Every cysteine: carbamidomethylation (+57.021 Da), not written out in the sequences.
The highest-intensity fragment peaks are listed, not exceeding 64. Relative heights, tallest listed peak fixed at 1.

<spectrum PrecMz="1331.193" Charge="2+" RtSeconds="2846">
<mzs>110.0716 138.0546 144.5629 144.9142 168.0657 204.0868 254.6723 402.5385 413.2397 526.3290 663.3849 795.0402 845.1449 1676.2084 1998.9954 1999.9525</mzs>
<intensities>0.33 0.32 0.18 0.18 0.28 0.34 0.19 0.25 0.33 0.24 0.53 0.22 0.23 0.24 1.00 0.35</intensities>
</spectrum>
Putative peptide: LAVELHPTGEVTEYTATIGYEIVR
Match confidence: 60%
Other candidates: something else (prob. 40%)
Labelled peaks: 1999.00 is y(18)+, 663.38 is b(6)+, 413.24 is b(4)+, 110.07 is imm H, 526.33 is b(5)+

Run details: Organism: Salmo salar. Sample details: material: blood serum. Proteolysis: trypsin. The fragmentation method was HCD, and the measurements were made on Q Exactive.